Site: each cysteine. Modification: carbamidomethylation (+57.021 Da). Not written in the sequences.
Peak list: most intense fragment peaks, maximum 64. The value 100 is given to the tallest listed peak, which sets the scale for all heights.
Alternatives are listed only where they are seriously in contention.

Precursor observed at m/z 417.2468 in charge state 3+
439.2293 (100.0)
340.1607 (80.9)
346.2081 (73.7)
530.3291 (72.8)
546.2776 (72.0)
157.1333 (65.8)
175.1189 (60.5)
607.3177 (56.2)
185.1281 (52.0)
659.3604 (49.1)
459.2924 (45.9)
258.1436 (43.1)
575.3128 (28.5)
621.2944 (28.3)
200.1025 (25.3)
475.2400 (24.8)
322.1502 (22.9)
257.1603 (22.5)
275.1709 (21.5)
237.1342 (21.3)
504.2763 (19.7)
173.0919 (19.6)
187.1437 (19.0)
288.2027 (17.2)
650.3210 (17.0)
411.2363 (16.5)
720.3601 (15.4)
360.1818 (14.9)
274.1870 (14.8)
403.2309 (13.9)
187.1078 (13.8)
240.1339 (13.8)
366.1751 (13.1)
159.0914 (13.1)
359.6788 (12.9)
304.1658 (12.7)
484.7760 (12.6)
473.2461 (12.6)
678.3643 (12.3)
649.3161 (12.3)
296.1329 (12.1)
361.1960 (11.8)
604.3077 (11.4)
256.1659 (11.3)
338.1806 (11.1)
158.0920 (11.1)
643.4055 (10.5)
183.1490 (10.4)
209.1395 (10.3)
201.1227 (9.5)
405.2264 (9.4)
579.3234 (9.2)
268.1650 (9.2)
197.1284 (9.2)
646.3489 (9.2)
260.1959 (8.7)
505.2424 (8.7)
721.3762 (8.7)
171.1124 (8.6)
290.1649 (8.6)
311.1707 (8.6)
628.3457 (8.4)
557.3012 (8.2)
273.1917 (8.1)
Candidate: TTHVPAIALAQK (0.99)
Elemental formula: C56H96N16O16
Calculated mass: 1248.7190 Da
Error: -0.4 ppm
Share of listed intensity explained: 41%
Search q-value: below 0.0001
From protein: Aminotransferase, class III (SPO3471, Q5LMU1)
Observed mass: 1248.719 Da
Order taken from the database: T1-H3, P5-A6, Q11-K12
Matched peaks:
439.2293,b4
340.1607,b3
346.2081,y3
530.3291,y5
607.3177,b6
459.2924,y4
258.1436,y2-NH3
322.1502,b3-H2O
257.1603,y2-H2O
275.1709,y2
411.2363,a4
304.1658,b6++
256.1659,int AIA
338.1806,int THV
405.2264,int HVPA
579.3234,a6
268.1650,int VPA

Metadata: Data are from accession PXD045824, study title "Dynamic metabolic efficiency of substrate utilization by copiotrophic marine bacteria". The study covers Alteromonas macleodii and Ruegeria pomeroyi DSS-3. Experimental condition: strain: DSS-3; material: cells; medium: acetate. Peptides were produced with trypsin as the protease. Analysis was carried out on Orbitrap Fusion.